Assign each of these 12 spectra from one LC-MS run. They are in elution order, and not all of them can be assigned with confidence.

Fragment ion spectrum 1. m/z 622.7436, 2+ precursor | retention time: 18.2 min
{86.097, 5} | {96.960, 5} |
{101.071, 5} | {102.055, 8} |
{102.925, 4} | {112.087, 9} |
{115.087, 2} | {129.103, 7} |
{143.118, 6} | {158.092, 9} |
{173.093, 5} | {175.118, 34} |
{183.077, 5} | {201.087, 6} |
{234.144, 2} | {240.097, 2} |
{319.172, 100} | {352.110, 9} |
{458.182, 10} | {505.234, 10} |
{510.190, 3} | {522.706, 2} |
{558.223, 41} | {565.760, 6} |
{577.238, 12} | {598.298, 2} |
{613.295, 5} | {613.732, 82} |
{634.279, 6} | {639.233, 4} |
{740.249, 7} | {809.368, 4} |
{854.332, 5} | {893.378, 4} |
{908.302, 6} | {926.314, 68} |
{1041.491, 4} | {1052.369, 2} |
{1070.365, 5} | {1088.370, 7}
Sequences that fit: {"EAEC(+57.02)VEADSGR with a sodium ion in place of a proton (+21.982 Da); the site is not settled": "strong, 90%"}
Peak assignments: [(319.172, "y3"), (613.732, "precursor-H2O^2+"), (926.314, "b8"), (558.223, "y10^2+"), (175.118, "y1"), (505.234, "y5"), (112.087, "immonium R-NH3"), (352.110, "b3"), (158.092, "y1-NH3"), (102.055, "a1"), (740.249, "b6"), (908.302, "b8-H2O"), (201.087, "b2"), (634.279, "y6"), (173.093, "a2"), (1070.365, "b10"), (183.077, "b2-H2O"), (893.378, "y8"), (522.706, "y9^2+"), (1052.369, "b10-H2O")]

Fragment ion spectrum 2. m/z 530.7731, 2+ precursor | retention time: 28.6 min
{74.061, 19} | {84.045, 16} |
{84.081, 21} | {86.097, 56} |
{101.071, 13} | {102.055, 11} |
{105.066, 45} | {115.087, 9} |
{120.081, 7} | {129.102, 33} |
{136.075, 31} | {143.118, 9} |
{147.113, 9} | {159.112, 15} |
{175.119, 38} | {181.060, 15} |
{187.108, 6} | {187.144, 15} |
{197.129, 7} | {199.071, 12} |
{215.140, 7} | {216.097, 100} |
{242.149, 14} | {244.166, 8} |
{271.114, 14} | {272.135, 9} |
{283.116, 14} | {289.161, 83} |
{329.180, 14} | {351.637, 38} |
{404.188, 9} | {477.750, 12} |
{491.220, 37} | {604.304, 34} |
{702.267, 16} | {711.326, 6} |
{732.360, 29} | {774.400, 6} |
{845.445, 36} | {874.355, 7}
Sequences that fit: {"SQLQISN(+0.98)NR": "very strong, 98%"}
Modified residues: deamidation on N7
Precursor error: +0.7 ppm
Source protein: Desmoplakin (DSP, P15924)
Protein positions: 1754-1762
Peak assignments: [(216.097, "b2"), (289.161, "y2"), (86.097, "immonium L/I"), (175.119, "y1"), (491.220, "y4"), (845.445, "y7"), (604.304, "y5"), (732.360, "y6"), (84.045, "immonium Q-NH3"), (242.149, "int QL"), (329.180, "b3"), (101.071, "immonium Q"), (199.071, "b2-NH3"), (404.188, "y3"), (272.135, "y2-NH3")]

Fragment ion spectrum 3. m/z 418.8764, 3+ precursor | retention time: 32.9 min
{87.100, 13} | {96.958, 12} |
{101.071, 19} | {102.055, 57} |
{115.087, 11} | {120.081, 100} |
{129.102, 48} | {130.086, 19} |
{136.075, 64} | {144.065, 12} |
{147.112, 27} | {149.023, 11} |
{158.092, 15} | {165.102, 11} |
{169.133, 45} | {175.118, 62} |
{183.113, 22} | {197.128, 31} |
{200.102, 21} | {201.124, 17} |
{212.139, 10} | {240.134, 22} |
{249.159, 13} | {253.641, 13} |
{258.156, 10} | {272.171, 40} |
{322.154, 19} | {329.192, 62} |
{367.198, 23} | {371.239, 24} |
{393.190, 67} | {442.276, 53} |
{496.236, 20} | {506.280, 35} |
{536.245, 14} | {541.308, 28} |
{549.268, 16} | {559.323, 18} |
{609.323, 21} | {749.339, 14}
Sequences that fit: {"(+57.02)-AKYEAELAM(+15.99)R": "very weak, 35%", "AK(+57.02)YEAELAM(+15.99)R": "very weak, 20%", "AKYE(+57.02)AELAM(+15.99)R": "very weak, 15%", "another sequence or form": "very weak, 30%"}
Peak assignments, taking the likeliest candidate: [(120.081, "b2-H2O^2+"), (393.190, "y3"), (136.075, "immonium Y"), (329.192, "y3-CH4SO"), (175.118, "y1"), (102.055, "immonium E"), (442.276, "y4-CH4SO"), (240.134, "b2-NH3"), (101.071, "a1"), (322.154, "y2"), (549.268, "b4"), (158.092, "y1-NH3"), (749.339, "b6"), (253.641, "y4^2+"), (258.156, "y2-CH4SO")]

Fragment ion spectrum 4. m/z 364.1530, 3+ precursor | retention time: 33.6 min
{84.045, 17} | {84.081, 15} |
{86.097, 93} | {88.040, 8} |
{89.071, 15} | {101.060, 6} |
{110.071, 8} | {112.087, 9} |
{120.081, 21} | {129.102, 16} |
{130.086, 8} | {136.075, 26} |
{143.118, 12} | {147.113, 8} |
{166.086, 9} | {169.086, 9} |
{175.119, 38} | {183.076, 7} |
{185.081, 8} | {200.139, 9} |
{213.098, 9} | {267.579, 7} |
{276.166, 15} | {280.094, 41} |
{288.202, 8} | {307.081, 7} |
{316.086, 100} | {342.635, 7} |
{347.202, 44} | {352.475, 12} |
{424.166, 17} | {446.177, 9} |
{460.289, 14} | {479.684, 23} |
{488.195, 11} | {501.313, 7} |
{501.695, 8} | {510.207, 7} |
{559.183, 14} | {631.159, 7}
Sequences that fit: {"AQYDDIATR with a calcium ion in place of two protons (+37.947 Da); the site is not settled": "strong, 90%"}
Peak assignments: [(86.097, "immonium L/I"), (347.202, "y3"), (175.119, "y1"), (136.075, "immonium Y"), (84.045, "immonium Q-NH3"), (276.166, "y2"), (460.289, "y4"), (446.177, "y7^2+"), (112.087, "immonium R-NH3"), (501.695, "y8-NH3^2+"), (88.040, "immonium D"), (510.207, "y8^2+"), (631.159, "b5"), (183.076, "b2-NH3")]

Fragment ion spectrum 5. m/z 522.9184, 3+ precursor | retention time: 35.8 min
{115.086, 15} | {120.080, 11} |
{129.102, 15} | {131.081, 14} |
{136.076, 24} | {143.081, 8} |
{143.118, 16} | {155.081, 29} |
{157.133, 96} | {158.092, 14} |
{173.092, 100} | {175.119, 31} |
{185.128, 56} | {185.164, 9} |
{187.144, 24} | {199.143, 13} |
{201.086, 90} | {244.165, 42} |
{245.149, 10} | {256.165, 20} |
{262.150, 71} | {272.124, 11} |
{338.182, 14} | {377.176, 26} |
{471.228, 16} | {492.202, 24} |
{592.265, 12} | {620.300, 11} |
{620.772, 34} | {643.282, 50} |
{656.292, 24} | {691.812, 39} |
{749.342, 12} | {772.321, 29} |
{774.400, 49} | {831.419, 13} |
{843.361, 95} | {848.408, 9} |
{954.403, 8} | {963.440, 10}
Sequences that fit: {"ALAAGGYDVEKN(+0.98)N(+0.98)SR": "very strong, 99%"}
Modified residues: deamidation on N12 and deamidation on N13
Precursor error: +0.8 ppm
Source protein: Histone H1.5 (H1-5, P16401)
Protein positions: 68-82
Peak assignments: [(157.133, "a2"), (262.150, "y2"), (185.128, "b2"), (691.812, "y13^2+"), (620.772, "y11^2+"), (175.119, "y1"), (377.176, "y3"), (136.076, "immonium Y"), (656.292, "y12^2+"), (492.202, "y4"), (256.165, "b3"), (115.086, "int AA-CO"), (158.092, "y1-NH3"), (749.342, "y6"), (592.265, "y10^2+"), (620.300, "y5"), (963.440, "y8"), (848.408, "y7"), (143.081, "int AA")]

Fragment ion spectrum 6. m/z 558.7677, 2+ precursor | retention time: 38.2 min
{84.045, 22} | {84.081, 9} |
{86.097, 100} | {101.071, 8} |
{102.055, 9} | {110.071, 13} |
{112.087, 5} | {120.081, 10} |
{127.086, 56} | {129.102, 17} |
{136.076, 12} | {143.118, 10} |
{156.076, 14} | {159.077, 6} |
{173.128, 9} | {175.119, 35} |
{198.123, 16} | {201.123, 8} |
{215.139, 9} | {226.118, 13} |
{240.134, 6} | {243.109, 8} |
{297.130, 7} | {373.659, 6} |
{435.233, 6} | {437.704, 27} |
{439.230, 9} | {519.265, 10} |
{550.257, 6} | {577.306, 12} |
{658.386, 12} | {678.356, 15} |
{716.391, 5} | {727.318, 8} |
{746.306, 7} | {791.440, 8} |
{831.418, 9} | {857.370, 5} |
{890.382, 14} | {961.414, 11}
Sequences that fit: no confident match

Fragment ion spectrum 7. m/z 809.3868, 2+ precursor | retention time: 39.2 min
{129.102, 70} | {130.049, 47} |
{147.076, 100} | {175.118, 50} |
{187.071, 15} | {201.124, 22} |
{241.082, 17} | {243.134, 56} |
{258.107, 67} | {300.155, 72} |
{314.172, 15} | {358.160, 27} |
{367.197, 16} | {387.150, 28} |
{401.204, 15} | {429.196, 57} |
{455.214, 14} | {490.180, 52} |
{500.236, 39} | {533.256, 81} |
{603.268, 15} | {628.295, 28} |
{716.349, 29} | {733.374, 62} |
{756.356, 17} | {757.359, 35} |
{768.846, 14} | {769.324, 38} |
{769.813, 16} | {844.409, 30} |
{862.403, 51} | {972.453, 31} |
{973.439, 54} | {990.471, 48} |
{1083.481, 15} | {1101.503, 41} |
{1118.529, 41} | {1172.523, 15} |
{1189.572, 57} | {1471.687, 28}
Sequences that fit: {"ADLEAQQESLKEEQ": "strong, 90%"}
Modified residues: none
Precursor error: +3.8 ppm
Termini: one end was not made by the enzyme
Peak assignments: [(147.076, "y1"), (533.256, "y4"), (300.155, "b3"), (258.107, "y2-H2O"), (733.374, "y6"), (1189.572, "y10"), (429.196, "b4"), (243.134, "int LE"), (973.439, "y8-NH3"), (990.471, "y8"), (130.049, "y1-NH3"), (1118.529, "y9"), (1101.503, "y9-NH3"), (500.236, "b5"), (972.453, "y8-H2O"), (844.409, "y7-H2O"), (716.349, "y12^2+"), (628.295, "b6"), (387.150, "y3-H2O"), (1471.687, "b13"), (358.160, "int DLE"), (201.124, "int SL"), (756.356, "b7"), (187.071, "b2"), (401.204, "a4"), (314.172, "int LEA")]

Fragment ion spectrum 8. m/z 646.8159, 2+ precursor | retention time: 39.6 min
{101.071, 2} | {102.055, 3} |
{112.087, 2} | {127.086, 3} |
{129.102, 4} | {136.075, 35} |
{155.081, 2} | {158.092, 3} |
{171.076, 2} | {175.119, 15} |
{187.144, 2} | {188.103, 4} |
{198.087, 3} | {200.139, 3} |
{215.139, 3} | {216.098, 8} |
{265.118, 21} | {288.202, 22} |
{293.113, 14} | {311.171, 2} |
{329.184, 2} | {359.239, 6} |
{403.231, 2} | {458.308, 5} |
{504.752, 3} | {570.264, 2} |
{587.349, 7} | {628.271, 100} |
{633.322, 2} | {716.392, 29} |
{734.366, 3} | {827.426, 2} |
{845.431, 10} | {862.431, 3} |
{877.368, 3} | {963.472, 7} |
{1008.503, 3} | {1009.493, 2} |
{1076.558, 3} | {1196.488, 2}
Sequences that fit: {"NTLTQTTEN(+0.98)LR picked at isotope +1": "strong, 90%"}
Modified residues: deamidation on N9
Source protein: Desmoplakin (DSP, P15924)
Protein positions: 1414-1424
Peak assignments: [(288.202, "y2"), (175.119, "y1"), (216.098, "b2"), (963.472, "y8"), (188.103, "a2"), (734.366, "y6"), (198.087, "b2-H2O"), (1076.558, "y9"), (102.055, "immonium E"), (862.431, "y7"), (158.092, "y1-NH3"), (403.231, "y3"), (101.071, "immonium Q"), (311.171, "b3-H2O"), (112.087, "immonium R-NH3"), (329.184, "b3"), (633.322, "y5")]

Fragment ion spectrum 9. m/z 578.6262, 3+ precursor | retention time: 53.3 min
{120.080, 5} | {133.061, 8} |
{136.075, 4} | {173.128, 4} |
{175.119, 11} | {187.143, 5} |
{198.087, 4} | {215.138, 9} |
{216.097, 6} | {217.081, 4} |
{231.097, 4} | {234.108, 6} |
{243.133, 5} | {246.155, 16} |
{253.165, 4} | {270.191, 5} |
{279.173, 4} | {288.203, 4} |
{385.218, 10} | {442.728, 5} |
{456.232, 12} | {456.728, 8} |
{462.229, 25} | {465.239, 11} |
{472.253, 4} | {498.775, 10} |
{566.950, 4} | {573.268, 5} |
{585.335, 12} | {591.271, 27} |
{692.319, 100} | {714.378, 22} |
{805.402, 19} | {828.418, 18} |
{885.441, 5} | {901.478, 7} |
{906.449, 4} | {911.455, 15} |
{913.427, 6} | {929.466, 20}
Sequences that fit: {"LRDSLENTLTESEAR": "very strong, 99%"}
Modified residues: none
Precursor error: -1.4 ppm
Termini: one end was not made by the enzyme
Peak assignments: [(692.319, "y6"), (591.271, "y5"), (462.229, "y4"), (714.378, "b6"), (929.466, "b8"), (805.402, "y7"), (828.418, "b7"), (246.155, "y2"), (911.455, "b8-H2O"), (585.335, "b5"), (456.232, "b8-H2O^2+"), (175.119, "y1"), (465.239, "b8^2+"), (385.218, "b3"), (215.138, "int TL"), (456.728, "b8-NH3^2+"), (216.097, "int NT"), (270.191, "b2"), (243.133, "int LE"), (187.143, "int TL-CO"), (253.165, "b2-NH3"), (231.097, "int TE"), (906.449, "y8"), (217.081, "int ES"), (472.253, "b4"), (198.087, "int NT-H2O")]

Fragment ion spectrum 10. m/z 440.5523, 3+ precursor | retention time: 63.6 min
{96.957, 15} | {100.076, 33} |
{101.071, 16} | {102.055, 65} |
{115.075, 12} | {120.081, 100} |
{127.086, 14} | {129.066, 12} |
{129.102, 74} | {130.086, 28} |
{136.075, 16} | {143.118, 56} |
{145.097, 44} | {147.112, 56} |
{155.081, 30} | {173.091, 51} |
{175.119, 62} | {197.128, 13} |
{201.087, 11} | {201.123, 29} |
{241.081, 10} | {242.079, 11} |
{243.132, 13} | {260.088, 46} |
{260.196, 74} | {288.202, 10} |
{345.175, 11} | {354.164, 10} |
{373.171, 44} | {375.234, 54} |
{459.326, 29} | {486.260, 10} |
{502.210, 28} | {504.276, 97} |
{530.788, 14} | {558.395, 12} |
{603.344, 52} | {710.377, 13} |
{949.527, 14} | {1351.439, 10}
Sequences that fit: {"(+57.02)-SDLESQVESLR": "moderate, 70%", "SD(+57.02)LESQVESLR": "very weak, 5%", "another sequence or form": "very weak, 25%"}
Peak assignments, taking the likeliest candidate: [(504.276, "y4"), (102.055, "immonium E"), (175.119, "y1"), (375.234, "y3"), (603.344, "y5"), (260.088, "b2"), (373.171, "b3"), (502.210, "b4"), (101.071, "immonium Q"), (530.788, "y9^2+"), (242.079, "b2-H2O"), (345.175, "a3"), (288.202, "y2"), (486.260, "y4-H2O")]

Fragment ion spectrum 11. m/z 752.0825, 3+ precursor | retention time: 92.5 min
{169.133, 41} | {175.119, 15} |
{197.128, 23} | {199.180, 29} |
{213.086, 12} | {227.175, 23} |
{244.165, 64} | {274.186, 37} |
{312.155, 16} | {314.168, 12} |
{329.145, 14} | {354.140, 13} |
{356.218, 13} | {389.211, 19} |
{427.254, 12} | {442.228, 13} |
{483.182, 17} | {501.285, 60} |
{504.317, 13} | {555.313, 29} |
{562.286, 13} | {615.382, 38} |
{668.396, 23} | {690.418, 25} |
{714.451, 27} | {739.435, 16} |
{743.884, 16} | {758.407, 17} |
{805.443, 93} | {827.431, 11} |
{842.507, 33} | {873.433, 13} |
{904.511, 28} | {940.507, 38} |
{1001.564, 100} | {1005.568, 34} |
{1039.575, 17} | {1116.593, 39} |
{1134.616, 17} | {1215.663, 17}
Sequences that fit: {"LLEAQIASGGVVDPVN(+0.98)SVFLPK": "very strong, 99%"}
Modified residues: deamidation on N16
Precursor error: +0.0 ppm
Source protein: Desmoplakin (DSP, P15924)
Protein positions: 2124-2145
Peak assignments: [(1001.564, "y9"), (805.443, "y7"), (244.165, "y2"), (501.285, "y9^2+"), (169.133, "int PV-CO"), (1116.593, "y10"), (940.507, "b10"), (555.313, "b5"), (199.180, "a2"), (904.511, "y8"), (690.418, "y6"), (227.175, "b2"), (197.128, "int PV"), (668.396, "b6"), (758.407, "y15^2+"), (1215.663, "y11"), (1039.575, "b11"), (312.155, "int VDP"), (739.435, "b7"), (329.145, "int EAQ"), (504.317, "y4"), (442.228, "int LEAQ"), (356.218, "b3"), (427.254, "b4"), (314.168, "int LEA"), (213.086, "int DP")]

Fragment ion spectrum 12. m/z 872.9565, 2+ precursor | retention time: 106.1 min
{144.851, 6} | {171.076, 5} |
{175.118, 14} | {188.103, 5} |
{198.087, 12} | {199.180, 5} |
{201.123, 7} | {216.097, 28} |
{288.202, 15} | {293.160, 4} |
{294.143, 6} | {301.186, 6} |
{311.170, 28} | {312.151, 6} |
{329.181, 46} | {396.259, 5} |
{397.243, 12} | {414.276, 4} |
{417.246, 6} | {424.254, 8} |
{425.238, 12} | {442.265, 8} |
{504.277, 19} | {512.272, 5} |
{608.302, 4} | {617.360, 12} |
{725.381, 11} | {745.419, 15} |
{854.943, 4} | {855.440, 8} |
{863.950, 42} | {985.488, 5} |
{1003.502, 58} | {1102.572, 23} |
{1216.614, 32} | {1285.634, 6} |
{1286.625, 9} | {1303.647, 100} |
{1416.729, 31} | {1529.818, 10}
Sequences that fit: {"QSLISNVEEQLSEIR": "very strong, 99%"}
Modified residues: none
Precursor error: -1.1 ppm
Source protein: Keratin, type I cuticular Ha8 (KRT38, O76015)
Protein positions: 363-377
Termini: one end was not made by the enzyme
Peak assignments: [(1303.647, "y11"), (1003.502, "y8"), (329.181, "b3"), (863.950, "precursor-H2O^2+"), (1216.614, "y10"), (1416.729, "y12"), (311.170, "b3-H2O"), (216.097, "b2"), (1102.572, "y9"), (504.277, "y4"), (745.419, "y6"), (288.202, "y2"), (175.118, "y1"), (425.238, "b4-NH3"), (198.087, "b2-H2O"), (617.360, "y5"), (725.381, "b7-NH3"), (1529.818, "y13"), (1286.625, "y11-NH3"), (424.254, "b4-H2O"), (442.265, "b4"), (201.123, "int SL"), (312.151, "b3-NH3"), (417.246, "y3"), (301.186, "a3"), (1285.634, "y11-H2O"), (188.103, "a2"), (512.272, "b5-NH3"), (985.488, "y8-H2O")]

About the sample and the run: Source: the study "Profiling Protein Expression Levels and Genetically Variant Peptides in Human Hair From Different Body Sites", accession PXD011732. The specimen is from Homo sapiens. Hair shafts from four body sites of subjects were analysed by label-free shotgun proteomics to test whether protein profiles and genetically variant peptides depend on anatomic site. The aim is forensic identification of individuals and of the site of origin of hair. The proteins had been digested by trypsin. Data were collected with HCD fragmentation on Q Exactive.